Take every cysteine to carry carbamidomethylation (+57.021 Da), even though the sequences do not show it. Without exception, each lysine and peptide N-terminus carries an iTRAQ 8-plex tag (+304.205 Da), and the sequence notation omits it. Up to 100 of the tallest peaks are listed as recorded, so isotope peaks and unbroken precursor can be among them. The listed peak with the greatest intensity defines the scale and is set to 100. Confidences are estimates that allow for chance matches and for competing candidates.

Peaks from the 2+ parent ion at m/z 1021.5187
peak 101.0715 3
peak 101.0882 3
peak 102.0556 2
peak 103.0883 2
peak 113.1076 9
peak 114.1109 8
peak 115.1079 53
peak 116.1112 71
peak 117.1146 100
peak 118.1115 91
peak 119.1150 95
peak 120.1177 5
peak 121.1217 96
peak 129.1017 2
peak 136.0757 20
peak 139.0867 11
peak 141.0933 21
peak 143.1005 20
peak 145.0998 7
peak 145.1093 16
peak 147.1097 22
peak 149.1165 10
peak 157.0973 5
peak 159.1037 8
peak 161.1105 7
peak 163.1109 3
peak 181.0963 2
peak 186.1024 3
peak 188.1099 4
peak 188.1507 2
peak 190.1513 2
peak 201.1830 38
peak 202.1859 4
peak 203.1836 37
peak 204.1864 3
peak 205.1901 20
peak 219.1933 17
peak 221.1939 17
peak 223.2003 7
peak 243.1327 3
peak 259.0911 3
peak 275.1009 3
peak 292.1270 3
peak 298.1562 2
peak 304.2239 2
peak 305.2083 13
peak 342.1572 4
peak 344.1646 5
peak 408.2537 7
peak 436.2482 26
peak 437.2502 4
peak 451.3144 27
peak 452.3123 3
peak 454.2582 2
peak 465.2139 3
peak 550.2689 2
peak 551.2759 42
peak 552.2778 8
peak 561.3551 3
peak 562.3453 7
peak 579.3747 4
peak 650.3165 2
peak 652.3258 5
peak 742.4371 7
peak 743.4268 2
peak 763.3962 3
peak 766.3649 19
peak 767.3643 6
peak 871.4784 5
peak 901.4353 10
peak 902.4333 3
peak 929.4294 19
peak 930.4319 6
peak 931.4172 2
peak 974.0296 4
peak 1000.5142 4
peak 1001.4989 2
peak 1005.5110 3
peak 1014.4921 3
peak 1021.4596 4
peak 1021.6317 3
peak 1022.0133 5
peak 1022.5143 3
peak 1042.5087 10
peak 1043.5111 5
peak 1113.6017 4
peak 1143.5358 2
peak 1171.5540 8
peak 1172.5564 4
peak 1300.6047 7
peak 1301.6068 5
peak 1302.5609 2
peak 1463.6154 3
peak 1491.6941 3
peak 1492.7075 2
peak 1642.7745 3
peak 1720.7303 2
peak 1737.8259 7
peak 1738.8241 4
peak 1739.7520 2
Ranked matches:
#1 MN(deam)TNYLEEYQK (0.99)
Elemental formula: C76[13C]14H140N20[15N]2O29S
Calculated mass: 2041.0288 Da
Mass error: -2.9 ppm
Explained intensity: 67%
Backbone bonds with an ion: 10 of 10
Protein: Thylakoid-associated protein (MAE_21600, B0JFX7)
Residues: 1-11
Protein's organism: Microcystis aeruginosa
Peak identities: 101.0715: immonium Q; 102.0556: immonium E; 113.1076: reporter ion; 114.1109: reporter ion; 115.1079: reporter ion; 116.1112: reporter ion; 117.1146: reporter ion; 118.1115: reporter ion; 119.1150: reporter ion; 120.1177: reporter ion; 121.1217: reporter ion; 136.0757: immonium Y; 305.2083: cleaved tag; 408.2537: a1; 436.2482: b1; 437.2502: b1 M+1; 451.3144: y1; 551.2759: b2; 552.2778: b2 M+1; 562.3453: y2-NH3; 579.3747: y2; 652.3258: b3; 742.4371: y3; 766.3649: b4; 767.3643: b4 M+1; 871.4784: y4; 901.4353: a5; 902.4333: a5 M+1; 929.4294: b5; 930.4319: b5 M+1; 1000.5142: y5; 1042.5087: b6; 1043.5111: b6 M+1; 1113.6017: y6; 1171.5540: b7; 1172.5564: b7 M+1; 1300.6047: b8; 1301.6068: b8 M+1

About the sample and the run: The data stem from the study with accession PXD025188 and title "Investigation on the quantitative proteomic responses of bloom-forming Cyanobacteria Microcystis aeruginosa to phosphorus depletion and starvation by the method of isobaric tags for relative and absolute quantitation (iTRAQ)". Species: Microcystis aeruginosa. The study asks how phosphorus limitation changes the proteome of the bloom-forming cyanobacterium Microcystis aeruginosa FACHB-905 and its microcystin production. Cultures were grown for 7 days at 5.4, 0.054 or 0 mg/L phosphorus, and biological replicates were combined in one 8-plex iTRAQ experiment. The runs are the 15 SCX fractions of that single labelled mixture. Recorded for this sample: strain: FACHB-905; material: cells; medium: BG-11 with varied phosphorus; time: 7 days; mixed conditions: phosphorus 5.4 mg/L (2 replicates), 0.054 mg/L (3 replicates), 0 mg/L (3 replicates); fraction: SCX fraction 6. Proteins were digested with trypsin. Instrument = Q Exactive HF; fragmentation = HCD.